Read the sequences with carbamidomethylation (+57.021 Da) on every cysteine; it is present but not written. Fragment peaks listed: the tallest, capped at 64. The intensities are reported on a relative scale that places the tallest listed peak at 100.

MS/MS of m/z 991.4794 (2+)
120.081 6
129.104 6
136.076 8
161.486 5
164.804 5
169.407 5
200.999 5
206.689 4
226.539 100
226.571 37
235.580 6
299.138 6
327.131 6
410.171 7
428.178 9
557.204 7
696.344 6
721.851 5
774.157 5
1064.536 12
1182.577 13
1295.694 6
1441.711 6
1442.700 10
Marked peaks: y11 (1064.536) | y14 (1441.711) | b2 (327.131) | b3 (428.178) | y1-H2O (129.104) | b3-H2O (410.171) | a2 (299.138) | immonium F (120.081) | immonium Y (136.076)
Candidates:
1) YYTIYDVGQDAVGFATAK 60%
Measured neutral mass: 1980.944 Da

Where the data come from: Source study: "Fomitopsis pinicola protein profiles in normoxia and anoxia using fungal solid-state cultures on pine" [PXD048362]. Biological source: Fomitopsis pinicola. The digest was prepared with trypsin. The instrument in this experiment was Orbitrap Exploris 480.